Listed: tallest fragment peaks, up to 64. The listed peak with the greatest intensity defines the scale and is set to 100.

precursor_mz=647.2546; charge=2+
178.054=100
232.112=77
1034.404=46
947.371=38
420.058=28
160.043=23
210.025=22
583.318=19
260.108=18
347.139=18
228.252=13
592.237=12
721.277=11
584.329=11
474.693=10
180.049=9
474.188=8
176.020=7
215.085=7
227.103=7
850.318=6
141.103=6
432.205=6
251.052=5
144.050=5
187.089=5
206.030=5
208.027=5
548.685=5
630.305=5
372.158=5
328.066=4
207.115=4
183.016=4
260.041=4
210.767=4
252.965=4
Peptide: C[+57.0215]VSPEEC[+57.0215]PC[+57.0215]R - 99%
PTMs: carbamidomethylation on C1, carbamidomethylation on C7 and carbamidomethylation on C9
Formula: C49H80N16O19S3
Calculated mass: 1292.4948 Da
Precursor mass error: -0.1 ppm
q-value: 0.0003
Measured neutral mass: 1292.495 Da
Marked peaks:
227.103 internal-PE
232.112 a2
260.108 b2
347.139 b3
432.205 y3
474.188 y7²⁺
592.237 y4
721.277 y5
850.318 y6
947.371 y7
1034.404 y8

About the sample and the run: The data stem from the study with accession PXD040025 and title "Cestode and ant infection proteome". Species of origin: Temnothorax nylanderi. Enzyme: trypsin. Spectra from Q Exactive HF, fragmentation method HCD.